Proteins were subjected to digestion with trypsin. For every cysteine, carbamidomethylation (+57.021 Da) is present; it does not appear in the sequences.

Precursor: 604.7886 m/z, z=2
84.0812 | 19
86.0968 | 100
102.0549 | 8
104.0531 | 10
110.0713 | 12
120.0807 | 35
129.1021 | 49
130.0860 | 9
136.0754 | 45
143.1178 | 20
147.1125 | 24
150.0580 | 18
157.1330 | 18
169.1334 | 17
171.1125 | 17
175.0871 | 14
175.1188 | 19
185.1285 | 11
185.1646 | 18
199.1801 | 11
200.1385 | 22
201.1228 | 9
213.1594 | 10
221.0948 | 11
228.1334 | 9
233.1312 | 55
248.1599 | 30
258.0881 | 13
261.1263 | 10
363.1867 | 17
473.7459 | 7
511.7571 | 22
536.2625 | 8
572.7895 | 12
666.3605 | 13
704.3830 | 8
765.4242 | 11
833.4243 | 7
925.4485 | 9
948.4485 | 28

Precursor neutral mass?
Mass (neutral) 1207.563 Da, computed as (m/z − 1.00728) × 2.

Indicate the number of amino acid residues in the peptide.
10 residues.

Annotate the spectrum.
84.0812: K-NH3 immonium | 86.0968: L/I immonium | 102.0549: E immonium | 104.0531: M immonium | 129.1021: y1-H2O | 130.0860: y1-NH3 | 147.1125: y1 | 233.1312: a2 | 248.1599: y2 | 261.1263: b2 | 363.1867: y3 | 572.7895: parent-CH4SO++ | 704.3830: y6 | 833.4243: y7 | 948.4485: y8

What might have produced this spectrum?
M(ox)IDEDLIDTK
Posterior probability: 99%
Competing matches: none in contention

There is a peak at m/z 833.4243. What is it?
m/z 833.4243 is identified as y7, representing the last 7 residues (EDLIDTK), charge 1+.

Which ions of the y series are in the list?
y1, y2, y3, y6, y7 and y8.